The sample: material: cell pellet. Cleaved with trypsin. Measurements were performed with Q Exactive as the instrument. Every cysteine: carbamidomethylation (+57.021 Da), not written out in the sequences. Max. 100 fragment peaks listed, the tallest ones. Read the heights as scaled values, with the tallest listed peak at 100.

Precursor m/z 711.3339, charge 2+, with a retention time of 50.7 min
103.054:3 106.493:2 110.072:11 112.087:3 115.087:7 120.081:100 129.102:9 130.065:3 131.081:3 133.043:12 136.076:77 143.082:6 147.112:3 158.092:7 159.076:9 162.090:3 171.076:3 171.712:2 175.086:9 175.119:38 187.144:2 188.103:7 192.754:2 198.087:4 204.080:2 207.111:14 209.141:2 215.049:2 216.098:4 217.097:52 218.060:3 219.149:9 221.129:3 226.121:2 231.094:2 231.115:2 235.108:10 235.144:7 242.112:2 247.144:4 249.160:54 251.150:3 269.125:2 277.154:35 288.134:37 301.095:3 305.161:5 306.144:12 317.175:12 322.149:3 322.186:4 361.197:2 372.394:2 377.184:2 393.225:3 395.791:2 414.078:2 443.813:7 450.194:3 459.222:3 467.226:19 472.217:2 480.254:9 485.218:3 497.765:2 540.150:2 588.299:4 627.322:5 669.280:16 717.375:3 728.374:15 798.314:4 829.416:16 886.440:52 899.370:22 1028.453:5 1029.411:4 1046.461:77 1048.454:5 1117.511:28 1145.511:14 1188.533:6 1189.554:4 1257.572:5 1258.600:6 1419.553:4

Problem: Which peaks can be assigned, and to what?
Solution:
120.081  imm(F)
1046.461  y8
136.076  imm(Y)
249.160  a2
175.119  y1
277.154  b2
899.370  y7
467.226  y3
669.280  y5
1145.511  y9
219.149  int(VF-CO)
158.092  y1-NH3
798.314  y6
247.144  int(VF)
1029.411  y8-NH3
450.194  y7²⁺
112.087  imm(R-NH3)

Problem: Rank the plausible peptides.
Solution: {"IYVFTESDYER": "99%"}
Probably co-isolated: FSAACGTTFSAFR, 2+, precursor 711.83. Ions: b2 235.108, b3 306.144, y2 322.186, b4 377.184, y3 393.225, y4 480.254, y5 627.322, y6 728.374, y7 829.416, y8 886.440, y10 1117.511